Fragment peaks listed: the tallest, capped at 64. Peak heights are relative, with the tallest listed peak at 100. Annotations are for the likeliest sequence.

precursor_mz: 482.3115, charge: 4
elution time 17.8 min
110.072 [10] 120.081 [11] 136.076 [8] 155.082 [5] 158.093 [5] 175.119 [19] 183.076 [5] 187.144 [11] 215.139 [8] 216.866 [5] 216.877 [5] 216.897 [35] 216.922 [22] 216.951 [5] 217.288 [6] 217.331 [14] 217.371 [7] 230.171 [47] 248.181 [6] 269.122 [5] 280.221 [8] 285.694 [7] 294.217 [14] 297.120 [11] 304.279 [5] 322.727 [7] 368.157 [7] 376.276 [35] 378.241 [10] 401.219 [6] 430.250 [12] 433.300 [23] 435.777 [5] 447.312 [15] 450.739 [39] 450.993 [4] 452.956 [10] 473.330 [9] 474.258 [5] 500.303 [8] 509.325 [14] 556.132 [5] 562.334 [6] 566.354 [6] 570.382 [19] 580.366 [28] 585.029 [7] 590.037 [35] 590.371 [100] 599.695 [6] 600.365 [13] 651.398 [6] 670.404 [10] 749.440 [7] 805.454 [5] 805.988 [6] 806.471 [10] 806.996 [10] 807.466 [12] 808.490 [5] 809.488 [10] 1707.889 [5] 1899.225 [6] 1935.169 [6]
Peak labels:
376.276	y1
473.330	y2
570.382	y3
285.694	y3^2+
670.404	y8^2+
294.217	b1^2+
322.727	b2^2+
435.777	b4^2+
500.303	b5^2+
452.956	b6^3+
230.171	tag ion
Best candidate: [+229.1629]-K[+229.1629]GPEEK[+229.1629]PPK[+229.1629]
Confidence: firm
PTMs: a TMT 6/10/11-plex tag on the N-terminus, a TMT 6/10/11-plex tag on K1, a TMT 6/10/11-plex tag on K6 and a TMT 6/10/11-plex tag on K9 | Calculated monoisotopic mass: 1925.2121 Da | Precursor mass error: +2.5 ppm | Explained intensity: 21% | Cleavages seen: 7 of 8 | Source protein: PC4 and SFRS1-interacting protein (Psip1, Q812D1) | Location: 219-227

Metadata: Sample: Rattus norvegicus. Experimental condition: material: adenohypophysis; multiplexed conditions: negative control and GnRH (gonadorelin) treated. The protein sample was treated with trypsin for digestion. These are HCD spectra acquired on Q Exactive HF.